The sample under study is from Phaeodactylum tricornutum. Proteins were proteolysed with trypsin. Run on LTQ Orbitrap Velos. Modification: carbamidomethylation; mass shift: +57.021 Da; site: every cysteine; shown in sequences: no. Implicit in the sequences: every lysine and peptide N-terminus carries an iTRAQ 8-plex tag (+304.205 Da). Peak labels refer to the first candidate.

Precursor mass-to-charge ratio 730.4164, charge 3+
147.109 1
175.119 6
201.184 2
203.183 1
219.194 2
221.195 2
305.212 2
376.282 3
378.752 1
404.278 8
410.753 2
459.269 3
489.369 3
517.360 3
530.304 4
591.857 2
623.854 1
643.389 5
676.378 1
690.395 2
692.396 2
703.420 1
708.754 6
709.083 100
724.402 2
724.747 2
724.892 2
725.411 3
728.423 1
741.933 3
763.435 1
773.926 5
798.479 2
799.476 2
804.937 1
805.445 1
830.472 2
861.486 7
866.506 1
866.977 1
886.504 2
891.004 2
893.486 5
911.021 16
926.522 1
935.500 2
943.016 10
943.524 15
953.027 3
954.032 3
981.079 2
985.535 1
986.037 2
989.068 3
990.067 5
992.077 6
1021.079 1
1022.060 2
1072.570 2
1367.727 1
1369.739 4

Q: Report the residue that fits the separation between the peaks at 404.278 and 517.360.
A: The gap is 113.082, which matches leucine or isoleucine (L/I), residue mass 113.084.

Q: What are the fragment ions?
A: [(709.083, "p-CH4SO(3+)"), (943.524, "y11"), (404.278, "b1"), (861.486, "y18-CH4SO(2+)"), (175.119, "y1"), (643.389, "y7"), (893.486, "y18(2+)"), (773.926, "b12(2+)"), (1369.739, "y15"), (530.304, "y6"), (489.369, "a2"), (459.269, "y5"), (376.282, "a1"), (517.360, "b2"), (724.747, "p-NH3(3+)"), (799.476, "y9"), (724.402, "b11(2+)"), (410.753, "b4(2+)"), (830.472, "b13(2+)"), (1072.570, "y12"), (305.212, "whole tag"), (886.504, "y10"), (623.854, "b8(2+)"), (676.378, "y15-H2O(2+)"), (763.435, "y16(2+)"), (926.522, "y11-NH3")]

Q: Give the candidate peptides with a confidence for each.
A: {"VIM(ox)RPSIEGSGVIAGGAVR": "99%"}

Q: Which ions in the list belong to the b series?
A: b1, b2, b4, b8, b11, b12 and b13.